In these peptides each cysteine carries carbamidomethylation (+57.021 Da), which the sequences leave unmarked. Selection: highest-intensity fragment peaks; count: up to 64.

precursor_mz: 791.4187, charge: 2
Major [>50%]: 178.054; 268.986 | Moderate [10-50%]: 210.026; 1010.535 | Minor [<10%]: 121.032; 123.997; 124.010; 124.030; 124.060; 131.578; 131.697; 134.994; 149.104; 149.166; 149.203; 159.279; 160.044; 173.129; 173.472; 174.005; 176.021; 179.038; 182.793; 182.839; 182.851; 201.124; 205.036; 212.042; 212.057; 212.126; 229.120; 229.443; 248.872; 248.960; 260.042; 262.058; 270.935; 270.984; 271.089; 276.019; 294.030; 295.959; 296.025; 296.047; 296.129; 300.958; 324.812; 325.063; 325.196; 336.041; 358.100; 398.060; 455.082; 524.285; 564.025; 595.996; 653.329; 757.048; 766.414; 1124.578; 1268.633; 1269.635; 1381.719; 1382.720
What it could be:
* SILGSNPFLEFTTR (prob. 0.85)
Modified residues: none | Theoretical neutral mass: 1580.8199 Da | Mass error: +1.9 ppm | Matched intensity: 11% | Bond coverage: 7 of 13 | From protein: Anthranilate synthase component 1 (trpE, A0A6G7GKW9) | Species: Kuenenia stuttgartiensis | Order taken from the database: S1-I2, G4-S5, P7-F8, F11-R14
Peak labels:
y4 524.285
y5 653.329
y6 766.414
y8 1010.535
y9 1124.578
y11 1268.633
y12 1381.719
b2 201.124
a2 173.129
y11 iso1 1269.635
y12 iso1 1382.720

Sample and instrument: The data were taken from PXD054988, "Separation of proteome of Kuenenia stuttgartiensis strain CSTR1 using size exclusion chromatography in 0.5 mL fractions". Sample origin: Candidatus Kuenenia stuttgartensis. The sample: run type: fraction series; strain: CSTR1; material: cell extract; extract: size exclusion fraction F18 (0.5 mL); fraction: F18. Digestion: trypsin. The measurements used Orbitrap Fusion as the mass spectrometer and HCD for fragmentation.